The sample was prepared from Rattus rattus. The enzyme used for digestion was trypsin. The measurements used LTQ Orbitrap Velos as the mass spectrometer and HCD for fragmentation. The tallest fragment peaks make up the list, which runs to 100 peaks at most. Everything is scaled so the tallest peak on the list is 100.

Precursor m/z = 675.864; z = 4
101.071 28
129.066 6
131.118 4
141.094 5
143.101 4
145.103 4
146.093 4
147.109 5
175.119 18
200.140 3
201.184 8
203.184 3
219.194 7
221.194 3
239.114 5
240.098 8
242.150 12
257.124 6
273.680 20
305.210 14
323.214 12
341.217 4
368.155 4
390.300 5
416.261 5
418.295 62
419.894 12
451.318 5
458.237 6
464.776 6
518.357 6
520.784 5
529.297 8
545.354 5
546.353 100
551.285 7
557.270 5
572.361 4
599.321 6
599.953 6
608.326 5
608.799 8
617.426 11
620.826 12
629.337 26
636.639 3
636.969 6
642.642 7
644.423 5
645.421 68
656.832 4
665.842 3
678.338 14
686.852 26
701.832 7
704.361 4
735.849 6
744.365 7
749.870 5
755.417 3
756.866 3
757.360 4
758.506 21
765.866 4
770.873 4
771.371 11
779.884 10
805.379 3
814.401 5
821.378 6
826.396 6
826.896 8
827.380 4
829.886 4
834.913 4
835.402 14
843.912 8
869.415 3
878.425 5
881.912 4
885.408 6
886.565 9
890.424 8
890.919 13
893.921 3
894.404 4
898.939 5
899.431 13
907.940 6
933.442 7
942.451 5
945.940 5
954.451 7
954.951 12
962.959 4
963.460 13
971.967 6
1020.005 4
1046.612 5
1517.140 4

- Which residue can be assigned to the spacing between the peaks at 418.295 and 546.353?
  The match is glutamine (Q): gap 128.058, residue mass 128.059.

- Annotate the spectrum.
  101.071 Q immonium
175.119 y_1
242.150 int. LQ
257.124 int. QQ
305.210 whole tag
341.217 int. QVL
390.300 a_1
416.261 y_3
418.295 b_1
419.894 y_10+++
458.237 y_11+++
464.776 y_7++
518.357 a_2
520.784 y_8-NH3++
529.297 y_8++
546.353 b_2
572.361 y_4
617.426 a_3
620.826 y_10-NH3++
629.337 y_10++
645.421 b_3
678.338 y_11-NH3++
686.852 y_11++
735.849 y_12-NH3++
744.365 y_12++
755.417 y_6-NH3
758.506 b_4
770.873 y_13-H2O++
771.371 y_13-NH3++
779.884 y_13++
834.913 y_14-H2O++
835.402 y_14-NH3++
843.912 y_14++
886.565 b_5
898.939 y_15-H2O++
899.431 y_15-NH3++
907.940 y_15++
962.959 y_16-H2O++
963.460 y_16-NH3++
971.967 y_16++
1020.005 y_17-NH3++

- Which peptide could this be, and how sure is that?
  (+304.21)-IQVLQQQADDAEERAERLQR
Certainty: 99%
Runners-up: none found

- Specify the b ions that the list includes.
  b1, b2, b3, b4 and b5.

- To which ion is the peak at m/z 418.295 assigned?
  Peak m/z 418.295 -> b_1: the first residue (I), charge 1+.